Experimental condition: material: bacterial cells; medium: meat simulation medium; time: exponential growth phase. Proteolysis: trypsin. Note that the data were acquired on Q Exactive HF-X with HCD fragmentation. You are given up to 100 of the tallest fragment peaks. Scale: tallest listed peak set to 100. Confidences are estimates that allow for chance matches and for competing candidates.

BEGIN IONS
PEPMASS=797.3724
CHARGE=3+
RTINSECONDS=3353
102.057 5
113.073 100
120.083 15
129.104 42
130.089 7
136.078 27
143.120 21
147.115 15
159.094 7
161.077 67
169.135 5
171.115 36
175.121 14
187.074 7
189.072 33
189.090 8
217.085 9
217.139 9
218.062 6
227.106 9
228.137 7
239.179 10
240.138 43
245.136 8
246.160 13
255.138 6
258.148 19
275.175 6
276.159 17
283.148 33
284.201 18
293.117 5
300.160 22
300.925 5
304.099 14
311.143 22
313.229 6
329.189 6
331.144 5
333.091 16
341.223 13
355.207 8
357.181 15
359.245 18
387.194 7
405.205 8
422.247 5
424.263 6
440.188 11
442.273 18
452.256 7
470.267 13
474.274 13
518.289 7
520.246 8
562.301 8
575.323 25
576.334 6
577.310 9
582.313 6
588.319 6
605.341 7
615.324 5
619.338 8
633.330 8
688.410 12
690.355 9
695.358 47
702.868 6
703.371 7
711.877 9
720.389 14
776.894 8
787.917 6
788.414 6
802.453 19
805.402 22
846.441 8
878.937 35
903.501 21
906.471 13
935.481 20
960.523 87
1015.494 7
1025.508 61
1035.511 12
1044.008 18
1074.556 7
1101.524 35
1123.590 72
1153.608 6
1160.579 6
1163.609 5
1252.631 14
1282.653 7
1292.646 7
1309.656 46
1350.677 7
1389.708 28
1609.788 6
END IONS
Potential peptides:
1. GMDGC(cam)LFGYPEKEWTTLEEK: high
Formula: C106H156N24O35S2
Calculated mass: 2389.0606 Da
Intensity explained: 36%
Bond coverage: 18 of 19
Observed mass: 2389.095 Da
Residues the ladder does not order: G1-M2
Fragment ions: 147.115 = y1, 276.159 = y2, 405.205 = y3, 518.289 = y4, 619.338 = y5, 720.389 = y6, 906.471 = y7, 1035.511 = y8, 1163.609 = y9, 582.313 = y9 2+, 1292.646 = y10, 1389.708 = y11, 695.358 = y11 2+, 776.894 = y12 2+, 1609.788 = y13, 805.402 = y13 2+, 878.937 = y14 2+, 935.481 = y15 2+, 1015.494 = y16 2+, 1044.008 = y17 2+, 1101.524 = y18 2+, 189.072 = b2, 304.099 = b3, 129.104 = y1-H2O, 130.089 = y1-NH3, 258.148 = y2-H2O, 387.194 = y3-H2O, 161.077 = a2, 333.091 = int DGC(cam), 102.057 = E immonium, 120.083 = F immonium, 136.078 = Y immonium, 159.094 = W immonium
Probable co-eluting peptide: IMFEIDGVSEEVAR/2 at m/z 797.90, with 175.121 = y1, 245.136 = b2, 246.160 = y2, 474.274 = y4, 690.355 = y6, 846.441 = y8, 1074.556 = y10, 1350.677 = y12